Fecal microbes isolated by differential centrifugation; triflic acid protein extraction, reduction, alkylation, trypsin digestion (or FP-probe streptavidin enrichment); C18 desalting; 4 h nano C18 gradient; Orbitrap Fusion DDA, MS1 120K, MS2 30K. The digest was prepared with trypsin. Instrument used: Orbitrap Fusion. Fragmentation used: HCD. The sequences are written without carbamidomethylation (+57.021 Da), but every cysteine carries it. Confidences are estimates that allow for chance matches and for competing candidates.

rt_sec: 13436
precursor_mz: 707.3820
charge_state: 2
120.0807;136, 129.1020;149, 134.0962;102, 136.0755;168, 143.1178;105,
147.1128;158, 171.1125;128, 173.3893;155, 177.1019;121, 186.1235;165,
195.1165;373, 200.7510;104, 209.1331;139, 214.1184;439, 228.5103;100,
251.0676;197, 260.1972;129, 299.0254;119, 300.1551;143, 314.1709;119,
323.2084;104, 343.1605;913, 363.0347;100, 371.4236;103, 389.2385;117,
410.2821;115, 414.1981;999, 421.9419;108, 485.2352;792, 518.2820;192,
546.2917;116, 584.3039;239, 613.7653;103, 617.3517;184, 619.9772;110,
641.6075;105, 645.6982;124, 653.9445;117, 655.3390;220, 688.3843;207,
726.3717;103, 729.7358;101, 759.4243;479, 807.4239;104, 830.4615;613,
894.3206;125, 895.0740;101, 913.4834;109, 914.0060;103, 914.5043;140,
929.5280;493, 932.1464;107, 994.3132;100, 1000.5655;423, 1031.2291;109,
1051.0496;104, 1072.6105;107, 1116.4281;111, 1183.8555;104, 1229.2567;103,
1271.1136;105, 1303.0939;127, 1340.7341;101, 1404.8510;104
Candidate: (+43.01)-GIEAAVAAAVEELK
Confidence: probable, 90%
PTMs: carbamylation on the N-terminus | Molecular formula: C61H104N16O22 | Calculated mass: 1412.7511 Da | Precursor mass error: -1.2 ppm | Intensity explained: 60% | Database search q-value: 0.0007 | Neutral mass: 1412.749 Da
Peaks accounted for: {"y(1)-H2O": 129.1020, "internal-AV-CO": 143.1178, "y(1)": 147.1128, "internal-AV": 171.1125, "a(2)": 186.1235, "b(2)": 214.1184, "y(2)": 260.1972, "internal-AVE": 300.1551, "internal-IEA": 314.1709, "b(3)": 343.1605, "y(3)": 389.2385, "b(4)": 414.1981, "b(5)": 485.2352, "y(4)": 518.2820, "b(6)": 584.3039, "y(5)": 617.3517, "b(7)": 655.3390, "y(6)": 688.3843, "b(8)": 726.3717, "y(7)": 759.4243, "y(8)": 830.4615, "y(9)": 929.5280, "y(10)": 1000.5655}